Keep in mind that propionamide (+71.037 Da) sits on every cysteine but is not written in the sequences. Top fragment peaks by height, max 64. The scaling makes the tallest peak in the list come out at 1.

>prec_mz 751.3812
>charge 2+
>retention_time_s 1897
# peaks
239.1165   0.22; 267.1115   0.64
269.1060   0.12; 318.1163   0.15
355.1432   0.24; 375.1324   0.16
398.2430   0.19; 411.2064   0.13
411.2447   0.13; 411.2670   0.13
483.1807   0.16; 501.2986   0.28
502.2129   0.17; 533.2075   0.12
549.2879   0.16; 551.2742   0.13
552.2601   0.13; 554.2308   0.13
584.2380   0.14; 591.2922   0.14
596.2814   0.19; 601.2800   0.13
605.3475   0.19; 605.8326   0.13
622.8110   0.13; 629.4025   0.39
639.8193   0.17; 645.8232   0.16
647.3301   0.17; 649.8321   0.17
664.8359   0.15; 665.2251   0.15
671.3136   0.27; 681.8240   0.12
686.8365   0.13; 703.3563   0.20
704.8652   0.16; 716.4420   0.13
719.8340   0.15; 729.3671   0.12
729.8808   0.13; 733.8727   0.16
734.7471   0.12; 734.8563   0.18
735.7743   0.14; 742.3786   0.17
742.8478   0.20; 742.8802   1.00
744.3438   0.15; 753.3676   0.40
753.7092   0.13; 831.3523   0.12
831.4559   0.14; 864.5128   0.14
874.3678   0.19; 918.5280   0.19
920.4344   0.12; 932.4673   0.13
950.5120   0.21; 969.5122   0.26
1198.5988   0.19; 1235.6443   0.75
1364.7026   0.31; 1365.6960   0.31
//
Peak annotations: y5 = 629.4025; y6 = 716.4420; y8 = 918.5280; y11 = 1235.6443; y12 = 1364.7026; b2 = 267.1115; b4 = 483.1807; b5 = 584.2380; b11 = 1198.5988; a2 = 239.1165; parent-H2O++ = 742.3786; parent-NH3++ = 742.8802; y12 13C = 1365.6960
Putative IDs:
1. HESETTTSLVLER, near certain
Formula: C62H104N18O25
Theoretical neutral mass: 1500.7420 Da
Error: +3.9 ppm
Explained intensity: 36%
Protein match: Single-stranded DNA-binding protein, mitochondrial (SSBP1, Q04837)
Protein positions: 16-28
Residues the ladder does not order: S3-E4, L9-L11, E12-R13

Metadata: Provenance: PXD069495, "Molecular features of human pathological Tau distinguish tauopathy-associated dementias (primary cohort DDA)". Origin (species): Homo sapiens. Sample conditions: material: cerebral cortex; clinical group: chronic traumatic encephalopathy; extract: sarkosyl-insoluble fraction. The protease here was trypsin. These spectra were measured on timsTOF Pro.